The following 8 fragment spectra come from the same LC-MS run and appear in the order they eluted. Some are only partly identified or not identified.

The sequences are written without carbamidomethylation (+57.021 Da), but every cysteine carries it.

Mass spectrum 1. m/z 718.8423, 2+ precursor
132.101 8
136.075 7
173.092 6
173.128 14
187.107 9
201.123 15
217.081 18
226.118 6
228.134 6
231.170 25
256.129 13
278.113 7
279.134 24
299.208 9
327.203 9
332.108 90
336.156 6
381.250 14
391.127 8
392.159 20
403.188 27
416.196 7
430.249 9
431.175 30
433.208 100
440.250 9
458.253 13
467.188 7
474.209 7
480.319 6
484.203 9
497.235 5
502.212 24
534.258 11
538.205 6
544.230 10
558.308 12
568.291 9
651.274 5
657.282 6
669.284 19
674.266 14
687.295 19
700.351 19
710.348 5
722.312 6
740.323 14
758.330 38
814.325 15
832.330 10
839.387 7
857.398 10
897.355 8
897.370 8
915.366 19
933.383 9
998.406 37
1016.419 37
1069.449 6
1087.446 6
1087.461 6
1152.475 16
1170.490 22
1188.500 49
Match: TDDVAGDGTTTATVL, probability 99%
Explained intensity: 36% | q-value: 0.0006 | Peptide ends: one end was not made by the enzyme | Order taken from the database: T1-D2, G6-D7, G8-T9, T11-T13
Fragment assignments:
332.108  b(3)
1188.500  b(13)-H2O
1016.419  b(11)-H2O
431.175  b(4)
231.170  y(2)
502.212  b(5)
915.366  b(10)-H2O
217.081  b(2)
814.325  b(9)-H2O
674.266  b(7)
832.330  b(9)
484.203  b(5)-H2O
933.383  b(10)
132.101  y(1)
228.134  internal-VAG
1087.461  b(12)-H2O

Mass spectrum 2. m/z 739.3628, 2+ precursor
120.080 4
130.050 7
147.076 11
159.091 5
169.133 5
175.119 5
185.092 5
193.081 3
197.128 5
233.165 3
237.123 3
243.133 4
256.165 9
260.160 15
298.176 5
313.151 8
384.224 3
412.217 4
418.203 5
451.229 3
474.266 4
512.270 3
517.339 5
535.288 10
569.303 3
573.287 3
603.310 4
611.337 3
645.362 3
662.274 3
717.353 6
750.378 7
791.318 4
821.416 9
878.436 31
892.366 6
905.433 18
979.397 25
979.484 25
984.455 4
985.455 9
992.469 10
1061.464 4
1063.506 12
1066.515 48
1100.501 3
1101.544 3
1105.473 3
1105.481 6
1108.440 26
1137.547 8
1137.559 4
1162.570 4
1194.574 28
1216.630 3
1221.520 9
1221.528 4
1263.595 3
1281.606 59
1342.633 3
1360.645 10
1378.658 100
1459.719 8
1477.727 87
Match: VPSGASTGAFEAVER, probability 90%
Explained intensity: 63% | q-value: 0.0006 | Protein's organism: Schaalia odontolytica | Peptide ends: one end was not made by the enzyme | Order taken from the database: A12-E14
Fragment assignments:
1378.658  y(14)
1477.727  parent
1281.606  y(13)
1066.515  y(10)
878.436  y(8)
1194.574  y(12)
979.484  y(9)
1360.645  y(14)-H2O
821.416  y(7)
256.165  a(3)
313.151  internal-PSGA
750.378  y(6)
175.119  y(1)
197.128  b(2)
185.092  internal-PS
169.133  a(2)
120.080  imm(F)
474.266  y(4)
412.217  b(5)
1137.559  y(11)
603.310  y(5)
1263.595  y(13)-H2O
384.224  a(5)

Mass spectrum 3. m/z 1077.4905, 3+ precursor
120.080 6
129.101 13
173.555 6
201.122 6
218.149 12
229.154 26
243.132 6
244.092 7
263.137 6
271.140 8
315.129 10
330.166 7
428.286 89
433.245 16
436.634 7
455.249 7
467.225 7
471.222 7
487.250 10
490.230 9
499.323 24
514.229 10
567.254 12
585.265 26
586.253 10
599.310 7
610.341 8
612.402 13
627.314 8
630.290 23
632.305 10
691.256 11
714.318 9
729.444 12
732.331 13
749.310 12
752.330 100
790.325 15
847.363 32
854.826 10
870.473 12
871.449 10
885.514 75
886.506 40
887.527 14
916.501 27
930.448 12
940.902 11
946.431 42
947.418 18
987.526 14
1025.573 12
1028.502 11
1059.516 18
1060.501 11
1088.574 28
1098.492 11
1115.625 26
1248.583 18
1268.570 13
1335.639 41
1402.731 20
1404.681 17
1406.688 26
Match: GVNEADYDNATM(ox)NIVSNASCTTNCLAPLAK, probability 90%
Explained intensity: 26% | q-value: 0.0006 | Peptide ends: one end was not made by the enzyme | Order taken from the database: G1-N3, E4-A5, D6-Y7, D8-N17, S19-C20, T22-C24, P27-L28, A29-K30
Fragment assignments:
428.286  y(4)
1335.639  y(12)
1088.574  y(10)
1406.688  y(13)
499.323  y(5)
987.526  y(9)
612.402  y(6)
129.101  a(2)
749.310  b(7)
218.149  y(2)
315.129  internal-NEA
271.140  b(3)
471.222  b(5)
201.122  y(2)-NH3

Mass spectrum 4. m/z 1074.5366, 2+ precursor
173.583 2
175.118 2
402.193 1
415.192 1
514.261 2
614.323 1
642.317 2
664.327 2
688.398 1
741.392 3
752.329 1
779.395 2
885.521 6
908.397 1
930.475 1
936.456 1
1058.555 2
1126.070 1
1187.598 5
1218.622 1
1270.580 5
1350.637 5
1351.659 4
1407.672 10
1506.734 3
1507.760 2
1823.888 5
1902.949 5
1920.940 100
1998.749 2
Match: VGAPPGYVGYEQGGQLTEAVR, probability 90%
Explained intensity: 77% | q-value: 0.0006 | Protein's organism: Schaalia odontolytica | Peptide ends: one end was not made by the enzyme | Order taken from the database: V1-A3, P5-Y7, G9-Y10, Q12-Q15, L16-V20
Fragment assignments:
1920.940  y(18)
1407.672  y(13)
1187.598  y(11)
1902.949  y(18)-H2O
1823.888  y(17)
741.392  b(8)
1506.734  y(14)
642.317  b(7)
1058.555  y(10)
514.261  internal-PPGYV
175.118  y(1)
688.398  y(6)

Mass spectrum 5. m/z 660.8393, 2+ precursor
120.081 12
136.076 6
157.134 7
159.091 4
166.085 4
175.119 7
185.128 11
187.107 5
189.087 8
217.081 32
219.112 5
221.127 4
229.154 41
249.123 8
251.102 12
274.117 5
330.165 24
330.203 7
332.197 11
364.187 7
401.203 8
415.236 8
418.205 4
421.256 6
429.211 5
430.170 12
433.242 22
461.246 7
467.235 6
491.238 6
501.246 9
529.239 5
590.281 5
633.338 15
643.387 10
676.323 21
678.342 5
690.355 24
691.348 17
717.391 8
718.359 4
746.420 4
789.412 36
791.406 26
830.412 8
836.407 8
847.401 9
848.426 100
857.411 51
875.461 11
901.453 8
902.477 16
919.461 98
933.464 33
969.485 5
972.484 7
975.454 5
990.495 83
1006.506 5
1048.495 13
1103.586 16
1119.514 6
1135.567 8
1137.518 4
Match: SYIVPGLGDAGDR as its M+1 isotope, probability 55%
Fragment assignments:
857.411  y(9)
251.102  b(2)
175.119  y(1)
364.187  b(3)
136.076  imm(Y)
429.211  y(9) 2+
418.205  y(4)

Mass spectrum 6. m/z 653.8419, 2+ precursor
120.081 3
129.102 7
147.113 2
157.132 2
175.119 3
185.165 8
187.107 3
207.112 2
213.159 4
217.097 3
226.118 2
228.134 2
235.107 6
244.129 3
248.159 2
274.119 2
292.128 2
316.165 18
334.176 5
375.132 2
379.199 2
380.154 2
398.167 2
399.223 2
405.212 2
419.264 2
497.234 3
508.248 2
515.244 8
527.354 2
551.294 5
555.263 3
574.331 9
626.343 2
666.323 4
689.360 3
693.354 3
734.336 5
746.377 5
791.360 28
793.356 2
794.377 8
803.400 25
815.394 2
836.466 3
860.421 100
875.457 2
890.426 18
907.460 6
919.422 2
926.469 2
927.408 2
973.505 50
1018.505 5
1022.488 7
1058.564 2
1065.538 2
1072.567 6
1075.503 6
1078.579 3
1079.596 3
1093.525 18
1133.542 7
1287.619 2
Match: FSVIGGGDSAAAVR, probability 99%
Explained intensity: 56% | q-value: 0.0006 | Protein's organism: Schaalia odontolytica | Peptide ends: one end was not made by the enzyme | Order taken from the database: F1-S2, S9-V13
Fragment assignments:
860.421  y(10)
973.505  y(11)
803.400  y(9)
316.165  b(3)-H2O
574.331  y(6)
185.165  internal-VI-CO
1072.567  y(12)
235.107  b(2)
746.377  y(8)
334.176  b(3)
213.159  internal-VI
175.119  y(1)
217.097  b(2)-H2O
187.107  internal-SV
120.081  imm(F)
689.360  y(7)
207.112  a(2)
228.134  internal-IGG

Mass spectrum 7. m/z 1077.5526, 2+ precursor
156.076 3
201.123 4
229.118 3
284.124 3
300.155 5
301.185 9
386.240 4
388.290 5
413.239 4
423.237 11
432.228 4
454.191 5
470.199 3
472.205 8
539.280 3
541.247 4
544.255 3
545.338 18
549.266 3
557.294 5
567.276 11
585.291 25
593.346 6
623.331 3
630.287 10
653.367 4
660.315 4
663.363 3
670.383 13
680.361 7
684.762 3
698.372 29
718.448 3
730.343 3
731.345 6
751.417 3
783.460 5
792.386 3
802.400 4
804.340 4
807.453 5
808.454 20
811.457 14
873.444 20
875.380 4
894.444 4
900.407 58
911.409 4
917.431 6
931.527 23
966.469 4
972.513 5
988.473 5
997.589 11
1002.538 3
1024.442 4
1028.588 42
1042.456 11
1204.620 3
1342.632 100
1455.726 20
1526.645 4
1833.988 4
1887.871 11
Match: DGIGELIIPENEPGSSIMPGK as its M+1 isotope, probability 90%
Explained intensity: 43% | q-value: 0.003 | Protein's organism: Schaalia odontolytica | Order taken from the database: D1-E5, P9-E12, P13-I17, P19-K21
Fragment assignments:
1342.632  y(13)
698.372  b(7)
585.291  b(6)
873.444  y(9)
1455.726  y(14)
811.457  b(8)
567.276  b(6)-H2O
301.185  y(3)
472.205  b(5)
680.361  b(7)-H2O
300.155  internal-IGE
783.460  a(8)
454.191  b(5)-H2O
557.294  a(6)
413.239  internal-IGEL
432.228  y(4)
284.124  internal-EPG

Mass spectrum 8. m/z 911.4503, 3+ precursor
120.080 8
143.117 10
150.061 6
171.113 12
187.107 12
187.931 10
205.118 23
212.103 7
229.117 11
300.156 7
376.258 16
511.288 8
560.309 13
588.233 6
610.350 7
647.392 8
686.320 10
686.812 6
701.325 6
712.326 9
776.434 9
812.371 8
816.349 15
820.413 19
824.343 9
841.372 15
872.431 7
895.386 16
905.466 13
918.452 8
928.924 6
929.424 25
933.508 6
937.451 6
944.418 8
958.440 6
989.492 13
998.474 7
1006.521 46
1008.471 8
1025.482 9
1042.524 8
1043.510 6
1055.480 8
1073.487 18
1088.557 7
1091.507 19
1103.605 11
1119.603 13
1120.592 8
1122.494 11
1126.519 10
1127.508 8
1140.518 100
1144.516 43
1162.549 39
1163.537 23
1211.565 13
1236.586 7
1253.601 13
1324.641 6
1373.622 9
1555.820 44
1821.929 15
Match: GLSTGLGDEGGFAPNLDSNAEALDLIVS, probability 60%
Fragment assignments:
1144.516  b(13)-H2O
1162.549  b(13)
205.118  y(2)
1091.507  b(12)
1073.487  b(12)-H2O
171.113  b(2)
187.107  y(2)-H2O
143.117  a(2)
1373.622  b(15)
944.418  b(11)
120.080  imm(F)
812.371  b(9)-H2O
511.288  b(6)-H2O
300.156  internal-ALD

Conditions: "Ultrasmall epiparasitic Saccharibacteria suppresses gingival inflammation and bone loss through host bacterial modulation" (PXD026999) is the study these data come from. Sample source (organism): Schaalia odontolytica. Conditions of this sample: material: cell wall; medium: brain heart infusion (BHI) broth; time: 24 h growth; extract: mutanolysin-released cell wall proteins. The peptides result from digestion with trypsin. Measured on Orbitrap Fusion.